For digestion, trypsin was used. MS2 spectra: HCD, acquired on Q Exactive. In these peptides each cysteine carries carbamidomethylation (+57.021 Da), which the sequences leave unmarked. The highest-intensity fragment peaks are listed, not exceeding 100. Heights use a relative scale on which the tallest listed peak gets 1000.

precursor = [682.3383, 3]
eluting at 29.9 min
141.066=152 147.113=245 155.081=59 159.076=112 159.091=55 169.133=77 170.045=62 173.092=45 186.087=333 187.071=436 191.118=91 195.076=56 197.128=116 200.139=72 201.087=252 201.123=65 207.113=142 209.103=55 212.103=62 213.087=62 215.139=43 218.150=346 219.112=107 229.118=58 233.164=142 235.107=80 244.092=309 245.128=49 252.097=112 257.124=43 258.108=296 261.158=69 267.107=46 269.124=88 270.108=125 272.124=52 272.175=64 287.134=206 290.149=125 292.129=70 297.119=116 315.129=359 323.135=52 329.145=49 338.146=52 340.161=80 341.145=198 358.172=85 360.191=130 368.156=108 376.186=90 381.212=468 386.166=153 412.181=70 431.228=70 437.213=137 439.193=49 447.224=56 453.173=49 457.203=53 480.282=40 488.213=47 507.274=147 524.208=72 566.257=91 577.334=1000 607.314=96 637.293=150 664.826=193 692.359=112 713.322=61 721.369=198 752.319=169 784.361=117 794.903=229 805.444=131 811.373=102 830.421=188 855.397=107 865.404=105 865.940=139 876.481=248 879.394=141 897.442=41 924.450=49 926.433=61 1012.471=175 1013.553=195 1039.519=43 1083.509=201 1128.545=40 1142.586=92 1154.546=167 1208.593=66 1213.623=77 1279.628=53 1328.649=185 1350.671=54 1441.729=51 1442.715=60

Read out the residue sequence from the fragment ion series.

The precursor, m/z 682.3383 with charge state 3+, has neutral mass 2043.993 Da.

Reading the y ions from the C-terminus, with water plus a proton (19.018) as the start:
y1 147.113: +128.095 = K
y2 218.150: +71.037 = A
y3 381.212: +163.062 = Y
y4 480.282: +99.070 = V
y5 577.334: +97.052 = P
y6 692.359: +115.025 = D
y7 805.444: +113.085 = L/I
y8 876.481: +71.037 = A
y10 1142.586: +266.105 = tentatively E + H, order unknown
y11 1213.623: +71.037 = A
y12 1328.649: +115.026 = D
y13 1441.729: +113.080 = L/I
The whole peptide (MH+) lies 603.27 above the last y ion, matching a gap, left open

b ions: N-terminus first, starting mass one proton (1.007):
b 186.087: +185.080 = tentatively A + N, or G + Q, order unknown
b 315.129: +129.042 = E
b 386.166: +71.037 = A
b 457.203: +71.037 = A

b 457.203 plus y 1441.729 differs from the neutral mass plus two protons by 147.08 = F

Together the steps give <185.080>EAAFLDA<266.105>ALDPVYAK, with each open stretch written as its mass. Mass does not tell L from I, so L stands for either.

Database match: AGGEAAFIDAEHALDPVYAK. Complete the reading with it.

185.080 Da is AGG, whose residues add up to 185.080.
266.105 Da is EH, whose residues add up to 266.102.
The peptide's calculated mass is 2043.990 Da.

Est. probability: 0.99
Ions assigned: 147.11 (y1) | 159.08 (int GE-CO) | 169.13 (int PV-CO) | 173.09 (int EA-CO) | 186.09 (b3) | 187.07 (int GE) | 191.12 (int AF-CO) | 197.13 (int PV) | 200.14 (y2-H2O) | 201.09 (int EA) | 201.12 (y2-NH3) | 209.10 (int HA) | 213.09 (int DP) | 218.15 (y2) | 219.11 (int AF) | 229.12 (int ID) | 233.16 (int FI-CO) | 244.09 (int GGE) | 258.11 (int GEA) | 261.16 (int FI) | 267.11 (int EH) | 272.12 (int EAA) | 287.13 (a4) | 290.15 (int AAF) | 297.12 (b4-H2O) | 315.13 (b4) | 329.15 (int GEAA) | 338.15 (int AEH) | 358.17 (a5) | 360.19 (int PVY) | 368.16 (b5-H2O) | 376.19 (int FID) | 381.21 (y3) | 386.17 (b5) | 431.23 (int PVYA) | 437.21 (int HALD) | 439.19 (b6-H2O) | 447.22 (int AFID) | 453.17 (int DAEH) | 457.20 (b6) | 480.28 (y4) | 507.27 (y9++) | 577.33 (y5) | 607.31 (y11++) | 664.83 (y12++) | 692.36 (y6) | 721.37 (y13++) | 794.90 (y14++) | 805.44 (y7) | 830.42 (y15++) | 865.94 (y16++) | 876.48 (y8) | 1142.59 (y10) | 1213.62 (y11) | 1328.65 (y12) | 1441.73 (y13)
Probable second peptide in the scan: AYGFIGSYGWGGK/2 at m/z 681.83, with 235.11 (b2) | 292.13 (b3) | 811.37 (y8) | 924.45 (y9) | 1128.55 (y11)